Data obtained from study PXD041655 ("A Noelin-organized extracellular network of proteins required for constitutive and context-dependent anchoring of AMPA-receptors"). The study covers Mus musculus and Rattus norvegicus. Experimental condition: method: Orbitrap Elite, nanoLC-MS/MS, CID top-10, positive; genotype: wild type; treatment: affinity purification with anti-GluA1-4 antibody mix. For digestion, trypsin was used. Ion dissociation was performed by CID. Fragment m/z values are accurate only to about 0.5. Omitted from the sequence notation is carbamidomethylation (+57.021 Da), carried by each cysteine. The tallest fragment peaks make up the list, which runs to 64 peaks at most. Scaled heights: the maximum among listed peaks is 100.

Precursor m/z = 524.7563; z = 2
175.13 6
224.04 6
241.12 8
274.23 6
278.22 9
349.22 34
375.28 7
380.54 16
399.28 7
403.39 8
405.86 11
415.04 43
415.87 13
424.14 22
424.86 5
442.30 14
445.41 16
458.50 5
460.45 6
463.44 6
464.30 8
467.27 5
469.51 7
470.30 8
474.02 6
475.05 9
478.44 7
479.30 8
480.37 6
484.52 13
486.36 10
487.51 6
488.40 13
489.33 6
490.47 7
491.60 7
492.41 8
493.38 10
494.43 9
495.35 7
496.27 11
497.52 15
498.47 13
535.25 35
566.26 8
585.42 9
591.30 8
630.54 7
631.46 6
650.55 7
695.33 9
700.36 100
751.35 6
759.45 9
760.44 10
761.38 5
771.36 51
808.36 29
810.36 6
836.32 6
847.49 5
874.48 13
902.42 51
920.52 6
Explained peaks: {"y2": 278.22, "y3": 349.22, "y4": 464.30, "y5": 535.25, "y7": 751.35, "b3": 399.28, "b5": 585.42, "b6": 700.36, "b7": 771.36, "b8": 902.42, "y8-NH3": 847.49, "b4-H2O": 496.27}
Best match: (+27.99)-RLTDADAMK
Match confidence: 65%
Lower-ranked matches: RLT(+27.99)DADAMK (15%)